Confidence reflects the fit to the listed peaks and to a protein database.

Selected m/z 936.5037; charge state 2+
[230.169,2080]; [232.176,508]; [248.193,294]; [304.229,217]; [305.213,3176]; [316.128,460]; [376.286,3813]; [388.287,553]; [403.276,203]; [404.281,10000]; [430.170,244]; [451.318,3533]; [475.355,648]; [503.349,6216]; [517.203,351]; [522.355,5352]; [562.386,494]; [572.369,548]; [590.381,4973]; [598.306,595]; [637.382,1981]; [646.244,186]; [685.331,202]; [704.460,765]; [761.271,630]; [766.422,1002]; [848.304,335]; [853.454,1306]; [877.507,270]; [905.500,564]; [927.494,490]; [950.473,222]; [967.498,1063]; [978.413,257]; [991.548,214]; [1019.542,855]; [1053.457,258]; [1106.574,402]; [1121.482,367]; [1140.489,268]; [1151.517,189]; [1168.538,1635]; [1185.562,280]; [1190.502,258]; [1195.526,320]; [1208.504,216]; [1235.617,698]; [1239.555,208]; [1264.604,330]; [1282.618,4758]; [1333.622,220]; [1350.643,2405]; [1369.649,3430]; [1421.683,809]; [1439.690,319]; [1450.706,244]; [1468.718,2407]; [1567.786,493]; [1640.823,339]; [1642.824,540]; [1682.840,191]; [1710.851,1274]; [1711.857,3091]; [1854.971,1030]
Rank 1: [+304.2071]-VVSPW[+31.9898]NSEDAK[+304.2071] 90%
Molecular formula: C70[13C]14H132N16[15N]4O27
Monoisotopic mass: 1870.9922 Da
Mass error: +0.4 ppm
Intensity explained: 81%
Species: Mus musculus
Order not fixed by the main ion series: none
Peak labels: y1 = 451.318, y2 = 522.355, y3 = 637.382, y4 = 766.422, y5 = 853.454, y6 = 967.498, y7 = 1185.562, y8 = 1282.618, y9 = 1369.649, y9^2 = 685.331, y10 = 1468.718, b1 = 404.281, b2 = 503.349, b3 = 590.381, b5 = 905.500, b6 = 1019.542, b7 = 1106.574, b8 = 1235.617, b9 = 1350.643, b10 = 1421.683, y6-NH3 = 950.473, y7-NH3 = 1168.538, y8-H2O = 1264.604, y10-H2O = 1450.706, b3-H2O = 572.369, b9-NH3 = 1333.622, a1 = 376.286, a2 = 475.355, a3 = 562.386, a5 = 877.507, a6 = 991.548, prec-H2O^2 = 927.494, int PW[+31.9898] = 316.128, int PW[+31.9898]N = 430.170, int SPW[+31.9898]N = 517.203, int PW[+31.9898]NSE = 646.244, int PW[+31.9898]NSED = 761.271, intact tag = 305.213

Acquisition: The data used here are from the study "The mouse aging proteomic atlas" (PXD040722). Species sampled: Mus musculus. Sample conditions: strain: C57BL/6J; genotype: wild type; mixed in run: ages 6, 15, 24 and 30 months. Protein digestion was performed with trypsin. For these measurements the instrument was Orbitrap Fusion Lumos.